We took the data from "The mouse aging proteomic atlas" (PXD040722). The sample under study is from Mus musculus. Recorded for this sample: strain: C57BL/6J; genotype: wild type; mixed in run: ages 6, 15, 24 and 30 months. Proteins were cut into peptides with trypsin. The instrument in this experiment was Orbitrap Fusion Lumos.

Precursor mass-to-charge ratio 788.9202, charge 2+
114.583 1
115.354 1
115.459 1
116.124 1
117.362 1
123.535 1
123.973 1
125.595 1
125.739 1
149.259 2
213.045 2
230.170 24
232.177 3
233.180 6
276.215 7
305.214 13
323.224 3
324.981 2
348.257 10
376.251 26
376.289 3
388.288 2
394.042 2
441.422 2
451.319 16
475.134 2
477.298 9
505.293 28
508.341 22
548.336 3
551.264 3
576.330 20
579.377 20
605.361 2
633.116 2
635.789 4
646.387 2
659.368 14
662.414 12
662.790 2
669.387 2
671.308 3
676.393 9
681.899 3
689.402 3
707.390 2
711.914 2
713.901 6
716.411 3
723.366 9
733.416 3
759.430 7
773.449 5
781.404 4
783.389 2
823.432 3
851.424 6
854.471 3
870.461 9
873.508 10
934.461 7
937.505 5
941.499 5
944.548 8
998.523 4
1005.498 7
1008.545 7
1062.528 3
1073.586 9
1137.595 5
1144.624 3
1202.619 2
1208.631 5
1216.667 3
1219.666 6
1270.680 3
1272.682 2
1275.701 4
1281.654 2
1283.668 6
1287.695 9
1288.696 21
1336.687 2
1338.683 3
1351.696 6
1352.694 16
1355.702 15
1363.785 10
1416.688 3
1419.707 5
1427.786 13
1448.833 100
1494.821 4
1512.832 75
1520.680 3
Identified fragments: y1 +K[TMTpro] at 451.319, y2 +G at 508.341, y3 +A at 579.377, y5 +QM[Oxidation] at 854.471, b1 +[TMTpro]-A at 376.251, b2 +E at 505.293, b3 +A at 576.330, b4 +M[Oxidation] at 723.366, b5 +Q at 851.424, y4-CH4SO at 662.414, y6-CH4SO at 937.505, y7-CH4SO at 1008.545, y8-CH4SO at 1137.595, b4-CH4SO at 659.368, b6-CH4SO at 934.461, b7-CH4SO at 1005.498, a1 at 348.257, a2 at 477.298, a3 at 548.336, a5 at 823.432, cleaved tag at 305.214
Suggested sequence: [TMTpro]-AEAM[Oxidation]QM[Oxidation]AGK[TMTpro] (confidence 99%)
Mods: a TMTpro tag on the N-terminus, oxidation on M4, oxidation on M6 and a TMTpro tag on K9
Formula: C53[13C]14H115N13[15N]4O21S2
Precursor error: +0.8 ppm
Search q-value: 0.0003
Source protein: Dihydroxyacetone phosphate acyltransferase (Gnpat, P98192)
Location: 545-553